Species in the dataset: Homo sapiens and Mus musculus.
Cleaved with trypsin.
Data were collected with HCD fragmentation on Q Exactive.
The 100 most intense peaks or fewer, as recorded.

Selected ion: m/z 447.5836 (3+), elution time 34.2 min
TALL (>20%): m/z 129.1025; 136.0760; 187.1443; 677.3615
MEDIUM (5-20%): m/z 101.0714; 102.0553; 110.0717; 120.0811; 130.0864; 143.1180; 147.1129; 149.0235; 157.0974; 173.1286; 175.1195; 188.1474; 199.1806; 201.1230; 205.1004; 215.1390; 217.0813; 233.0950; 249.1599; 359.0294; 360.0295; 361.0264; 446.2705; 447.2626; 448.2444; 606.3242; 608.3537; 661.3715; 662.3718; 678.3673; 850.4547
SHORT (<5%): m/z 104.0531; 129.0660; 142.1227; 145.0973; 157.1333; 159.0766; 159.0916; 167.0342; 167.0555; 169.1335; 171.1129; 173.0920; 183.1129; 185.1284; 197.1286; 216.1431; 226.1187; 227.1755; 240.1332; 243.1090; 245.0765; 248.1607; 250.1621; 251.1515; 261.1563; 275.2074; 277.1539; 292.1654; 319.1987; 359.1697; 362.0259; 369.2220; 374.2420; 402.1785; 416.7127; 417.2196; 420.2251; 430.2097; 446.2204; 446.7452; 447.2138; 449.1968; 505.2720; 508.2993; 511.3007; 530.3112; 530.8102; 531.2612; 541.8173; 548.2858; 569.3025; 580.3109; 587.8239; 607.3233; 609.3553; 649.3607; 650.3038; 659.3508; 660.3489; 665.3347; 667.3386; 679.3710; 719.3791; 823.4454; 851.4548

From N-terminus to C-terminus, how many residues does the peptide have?
A total of 11 residues.

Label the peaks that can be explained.
* 101.0714 = Imm-Q
* 110.0717 = Imm-H
* 129.1025 = y1-H2O
* 130.0864 = y1-NH3
* 136.0760 = Imm-Y
* 147.1129 = y1
* 187.1443 = a2
* 188.1474 = a2 isotope
* 197.1286 = b2-H2O
* 215.1390 = b2
* 216.1431 = b2 isotope
* 261.1563 = y2
* 374.2420 = y3
* 417.2196 = y7-NH3++
* 511.3007 = y4
* 608.3537 = y5
* 609.3553 = y5 isotope
* 719.3791 = y6-NH3
* 850.4547 = y7
* 851.4548 = y7 isotope

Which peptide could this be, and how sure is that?
- TIYLNQPHLNK | 99%

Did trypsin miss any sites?
None present.